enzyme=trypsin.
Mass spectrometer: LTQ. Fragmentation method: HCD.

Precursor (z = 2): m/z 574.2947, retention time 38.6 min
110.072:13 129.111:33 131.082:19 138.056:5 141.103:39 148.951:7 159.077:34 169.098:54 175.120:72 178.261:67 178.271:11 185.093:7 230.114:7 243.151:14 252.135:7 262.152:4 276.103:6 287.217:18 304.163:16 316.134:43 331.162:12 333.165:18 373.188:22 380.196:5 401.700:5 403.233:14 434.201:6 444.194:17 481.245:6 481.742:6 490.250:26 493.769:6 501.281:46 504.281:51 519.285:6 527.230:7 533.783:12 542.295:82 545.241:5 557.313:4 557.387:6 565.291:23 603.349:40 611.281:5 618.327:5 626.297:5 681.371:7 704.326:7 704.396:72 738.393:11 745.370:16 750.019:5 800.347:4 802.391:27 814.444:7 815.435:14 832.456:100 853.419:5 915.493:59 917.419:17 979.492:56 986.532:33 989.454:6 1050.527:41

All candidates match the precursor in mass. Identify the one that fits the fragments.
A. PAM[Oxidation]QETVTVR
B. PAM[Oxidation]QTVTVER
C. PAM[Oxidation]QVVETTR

PAM[Oxidation]QTVTVER, candidate B. b and y ions that find a matching peak: 9 for A, 14 for B and 9 for C.

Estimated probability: 0.99
Interpreted peaks: 141.10 is a(2)+; 169.10 is b(2)+; 175.12 is y(1)+; 230.11 is internal QT; 252.14 is b(3)-CH4SO+; 276.10 is internal M[Oxidation]Q; 304.16 is y(2)+; 316.13 is b(3)+; 380.20 is b(4)-CH4SO+; 403.23 is y(3)+; 444.19 is b(4)+; 481.25 is y(8)-H2O++; 481.74 is y(8)-H2O++ isotope; 490.25 is y(8)++; 504.28 is y(4)+; 527.23 is b(5)-H2O+; 542.30 is parent-CH4SO++; 545.24 is b(5)+; 565.29 is parent-H2O++; 603.35 is y(5)+; 626.30 is b(6)-H2O+; 704.40 is y(6)+; 814.44 is y(7)-H2O+; 815.44 is y(7)-NH3+; 832.46 is y(7)+; 915.49 is y(8)-CH4SO+; 979.49 is y(8)+; 986.53 is y(9)-CH4SO+; 1050.53 is y(9)+